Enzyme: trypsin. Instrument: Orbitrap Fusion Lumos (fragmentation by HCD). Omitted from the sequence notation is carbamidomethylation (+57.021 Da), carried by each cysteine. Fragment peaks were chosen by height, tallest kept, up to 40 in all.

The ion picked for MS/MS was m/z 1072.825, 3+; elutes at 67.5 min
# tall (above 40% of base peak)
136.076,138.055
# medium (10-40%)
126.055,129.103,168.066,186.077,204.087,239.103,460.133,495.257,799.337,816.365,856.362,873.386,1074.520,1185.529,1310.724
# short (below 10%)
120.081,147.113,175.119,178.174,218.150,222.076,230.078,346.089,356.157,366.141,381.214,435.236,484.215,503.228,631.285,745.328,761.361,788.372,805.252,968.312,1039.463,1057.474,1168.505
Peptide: KGTNDYYNDPNGNHLTESQMTDLINYAK - 60%; or something else - 40%
Annotation:
- y_1 +K, 147.113
- y_2 +A, 218.150
- y_3 +Y, 381.214
- y_4 +N, 495.257
- y_1-H2O, 129.103
- Y immonium, 136.076